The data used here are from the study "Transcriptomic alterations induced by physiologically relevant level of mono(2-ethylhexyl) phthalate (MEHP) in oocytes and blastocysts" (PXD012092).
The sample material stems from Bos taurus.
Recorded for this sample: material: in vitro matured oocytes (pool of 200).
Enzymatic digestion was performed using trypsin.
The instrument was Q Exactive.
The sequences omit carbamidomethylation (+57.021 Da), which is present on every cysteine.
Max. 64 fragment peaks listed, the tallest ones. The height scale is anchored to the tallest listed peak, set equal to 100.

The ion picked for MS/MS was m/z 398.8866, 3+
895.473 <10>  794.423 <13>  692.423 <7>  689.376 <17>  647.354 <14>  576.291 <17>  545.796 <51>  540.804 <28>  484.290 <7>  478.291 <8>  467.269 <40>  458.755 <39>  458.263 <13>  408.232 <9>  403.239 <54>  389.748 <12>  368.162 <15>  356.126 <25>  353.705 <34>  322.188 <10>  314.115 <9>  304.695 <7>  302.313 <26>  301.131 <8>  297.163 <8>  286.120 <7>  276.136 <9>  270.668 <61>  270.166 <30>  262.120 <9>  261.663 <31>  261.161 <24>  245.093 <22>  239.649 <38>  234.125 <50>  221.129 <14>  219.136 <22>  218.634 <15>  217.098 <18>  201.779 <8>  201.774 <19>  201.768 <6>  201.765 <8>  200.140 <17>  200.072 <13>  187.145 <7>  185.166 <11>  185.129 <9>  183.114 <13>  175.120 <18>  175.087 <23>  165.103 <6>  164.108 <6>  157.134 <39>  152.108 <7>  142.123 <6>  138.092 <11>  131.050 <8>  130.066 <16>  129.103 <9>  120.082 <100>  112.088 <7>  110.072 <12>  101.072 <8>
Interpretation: NFQVLDRFR, probability 0.99
Formula: C54H83N17O14 | Monoisotopic mass: 1193.6305 Da | Matched intensity: 44% | Species: Bos taurus | Residues the ladder does not order: none
Assigned peaks: Q immonium = 101.072, R-NH3 immonium = 112.088, F immonium = 120.082, y1 = 175.120, a2 = 234.125, y3 2+ = 239.649, b2-NH3 = 245.093, b2 = 262.120, int FQ = 276.136, y4 2+ = 297.163, y2 = 322.188, y5 2+ = 353.705, y6 2+ = 403.239, y7-H2O 2+ = 458.263, y7-NH3 2+ = 458.755, y7 2+ = 467.269, y3 = 478.291, int VLDR = 484.290, y8 2+ = 540.804, y4-NH3 = 576.291, y5-NH3 = 689.376